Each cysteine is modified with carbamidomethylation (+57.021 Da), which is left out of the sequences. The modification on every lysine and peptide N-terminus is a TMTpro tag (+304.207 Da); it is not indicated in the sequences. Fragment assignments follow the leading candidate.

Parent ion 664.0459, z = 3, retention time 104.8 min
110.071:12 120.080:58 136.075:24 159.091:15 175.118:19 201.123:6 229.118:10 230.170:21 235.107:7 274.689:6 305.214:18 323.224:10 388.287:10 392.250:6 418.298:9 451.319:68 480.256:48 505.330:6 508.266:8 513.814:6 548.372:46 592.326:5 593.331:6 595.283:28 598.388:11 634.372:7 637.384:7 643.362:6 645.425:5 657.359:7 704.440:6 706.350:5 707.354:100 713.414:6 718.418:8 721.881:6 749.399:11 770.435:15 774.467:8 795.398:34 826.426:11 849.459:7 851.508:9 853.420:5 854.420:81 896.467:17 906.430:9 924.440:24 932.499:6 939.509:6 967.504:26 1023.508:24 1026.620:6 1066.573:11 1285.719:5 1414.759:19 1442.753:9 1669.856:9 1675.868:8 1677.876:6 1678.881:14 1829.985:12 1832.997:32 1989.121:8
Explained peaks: 451.319: y1, 548.372: y2, 274.689: y2++, 593.331: b6++, 657.359: b7++, 1442.753: b8, 721.881: b8++, 704.440: b3-NH3, 851.508: b4-NH3, 1414.759: a8, 120.080: F immonium, 159.091: W immonium, 305.214: tag ion
Likeliest peptide: RLFFWMQEPK
Estimated confidence: very likely, 90%
Mods: only the fixed ones | Formula: C83[13C]14H146N18[15N]4O20S | Theoretical neutral mass: 1989.1156 Da | Error: +0.2 ppm | Share of listed intensity explained: 26% | Cleavages seen: 4 of 9 | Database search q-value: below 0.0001 | Measured neutral mass: 1989.116 Da | Residues the ladder does not order: R1-M6

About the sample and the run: Organism: Mus musculus. Conditions of this sample: material: chondrocytes; extract: total protein (unenriched); fraction: 06. The proteins were cleaved with trypsin. The measurements were made on Orbitrap Fusion Lumos.